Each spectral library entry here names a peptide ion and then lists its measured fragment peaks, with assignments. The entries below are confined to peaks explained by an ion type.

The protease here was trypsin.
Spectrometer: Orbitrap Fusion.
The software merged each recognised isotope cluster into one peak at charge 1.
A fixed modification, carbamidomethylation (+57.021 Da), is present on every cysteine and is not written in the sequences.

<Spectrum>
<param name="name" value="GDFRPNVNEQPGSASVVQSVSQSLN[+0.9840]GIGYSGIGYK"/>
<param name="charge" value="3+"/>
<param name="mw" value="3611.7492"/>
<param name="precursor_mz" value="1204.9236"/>
<mz>101.071 129.102 147.113 198.087 216.099 315.164 367.198 400.184 476.222 480.282 537.306 624.332 769.841 787.398 844.419 957.500 985.475 1014.520 1029.470 1129.545 1157.532 1242.625 1329.661 1440.700 1544.759 1730.877</mz>
<rel>7.0 6.9 14.4 7.9 11.3 5.8 41.9 5.6 10.7 8.1 10.0 13.8 4.7 5.7 53.3 10.5 12.0 55.2 22.6 79.6 100.0 15.8 21.9 5.0 25.1 4.7</rel>
<assignment>"Imm-Q" "y1-H2O" "y1" "internal QS-H2O" "internal QS" "internal VQS" "y3" "internal PGSAS" "b4" "y4" "y5" "y6" "b15-H2O^2" "y7" "y8" "y9" "b19^2" "y10" "b9" "y11" "b10" "y12" "y13" "y14-NH3" "y15" "y17"</assignment>
</Spectrum>
Posterior probability: 99%